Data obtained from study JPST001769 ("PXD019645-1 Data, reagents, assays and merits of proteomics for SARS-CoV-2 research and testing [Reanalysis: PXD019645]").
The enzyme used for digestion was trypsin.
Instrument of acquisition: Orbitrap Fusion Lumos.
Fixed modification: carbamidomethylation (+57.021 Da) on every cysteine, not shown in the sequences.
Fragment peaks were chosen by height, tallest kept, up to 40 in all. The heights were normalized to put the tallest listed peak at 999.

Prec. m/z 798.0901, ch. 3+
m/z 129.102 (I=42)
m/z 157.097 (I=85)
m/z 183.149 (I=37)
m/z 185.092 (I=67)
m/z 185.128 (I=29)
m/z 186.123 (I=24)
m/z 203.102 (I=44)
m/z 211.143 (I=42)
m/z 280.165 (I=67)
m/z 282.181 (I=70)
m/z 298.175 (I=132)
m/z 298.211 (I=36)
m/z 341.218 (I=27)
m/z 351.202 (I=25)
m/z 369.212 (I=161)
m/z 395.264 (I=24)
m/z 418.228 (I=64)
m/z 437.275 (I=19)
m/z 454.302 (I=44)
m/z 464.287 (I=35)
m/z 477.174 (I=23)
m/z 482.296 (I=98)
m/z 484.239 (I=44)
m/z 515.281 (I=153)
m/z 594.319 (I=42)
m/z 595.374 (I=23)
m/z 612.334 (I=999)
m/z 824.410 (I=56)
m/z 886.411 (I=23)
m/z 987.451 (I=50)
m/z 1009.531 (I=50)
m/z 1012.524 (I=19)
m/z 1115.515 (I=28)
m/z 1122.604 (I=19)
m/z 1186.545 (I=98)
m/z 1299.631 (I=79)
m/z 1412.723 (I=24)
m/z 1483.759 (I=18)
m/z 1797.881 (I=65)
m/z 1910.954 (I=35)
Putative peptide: SPLALLAQTCSQIGKPDPPPSSK (0.99)
Elemental formula: C104H174N28O34S | Calculated mass: 2391.2468 Da | Order not shown by the fragments: S1-P2, A7-Q12, G14-K15, P16-D17, P20-K23
Explained peaks: 418.228 y4 | 515.281 y5 | 612.334 y6 | 824.410 y8 | 1009.531 y10 | 1122.604 y11 | 1797.881 y17 | 1910.954 y18 | 1012.524 y19(2+) | 185.092 b2 | 298.175 b3 | 369.212 b4 | 482.296 b5 | 595.374 b6 | 129.102 y1-18 | 594.319 y6-18 | 280.165 b3-18 | 351.202 b4-18 | 464.287 b5-18 | 157.097 a2 | 341.218 a4 | 454.302 a5 | 183.149 int PL-28 | 185.128 int LA | 186.123 int GK | 211.143 int PL | 282.181 int PLA | 298.211 int LAL | 395.264 int PLAL | 477.174 int QTCS